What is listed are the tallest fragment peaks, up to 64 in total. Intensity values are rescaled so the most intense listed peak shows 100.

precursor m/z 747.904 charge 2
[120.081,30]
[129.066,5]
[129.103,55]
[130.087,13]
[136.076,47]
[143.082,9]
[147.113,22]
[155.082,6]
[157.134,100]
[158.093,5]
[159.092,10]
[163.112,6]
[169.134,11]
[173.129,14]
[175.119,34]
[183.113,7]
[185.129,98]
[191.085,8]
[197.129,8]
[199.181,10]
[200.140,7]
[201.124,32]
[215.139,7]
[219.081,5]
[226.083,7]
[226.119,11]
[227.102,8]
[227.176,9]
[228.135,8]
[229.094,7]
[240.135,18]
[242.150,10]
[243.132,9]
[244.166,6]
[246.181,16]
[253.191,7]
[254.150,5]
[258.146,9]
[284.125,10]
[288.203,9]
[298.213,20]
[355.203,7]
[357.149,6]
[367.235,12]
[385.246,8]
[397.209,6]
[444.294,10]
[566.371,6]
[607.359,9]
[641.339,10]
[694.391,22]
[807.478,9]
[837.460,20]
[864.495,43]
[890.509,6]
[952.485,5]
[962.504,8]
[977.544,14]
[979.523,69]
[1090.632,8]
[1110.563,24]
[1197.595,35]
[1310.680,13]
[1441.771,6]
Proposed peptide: AILSMN(deam)GLSYGVIR, 99%
Modified residues: deamidation on N6; Explained intensity: 64%; Backbone bonds with an ion: 11 of 13; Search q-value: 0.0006; Source protein: Disco-interacting protein 2 homolog B (DIP2B, Q9P265); Taxon: Homo sapiens
Peaks accounted for: 136.076 imm Y | 157.134 a2 | 158.093 y1-17 | 173.129 LS-28 internal | 175.119 y1 | 183.113 LS-18 internal | 185.129 b2 | 191.085 SM-28 internal | 199.181 IL-28 internal | 201.124 LS internal | 219.081 SM internal | 227.176 IL internal | 240.135 GLS-18 internal | 258.146 GLS internal | 288.203 y2 | 298.213 b3 | 367.235 b4-18 | 385.246 b4 | 444.294 y4 | 607.359 y5 | 694.391 y6 | 807.478 y7 | 864.495 y8 | 962.504 y9-17 | 979.523 y9 | 1110.563 y10 | 1197.595 y11 | 1310.680 y12

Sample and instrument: Species of origin: Homo sapiens. Sample details: strain: Panc-1; material: pancreatic ductal adenocarcinoma cells; treatment: pull-down with bait Flag-PAI-1; extract: anti-Flag immunoprecipitate. The digesting enzyme was trypsin. Fragment spectra were generated by HCD and measured on Q Exactive Plus.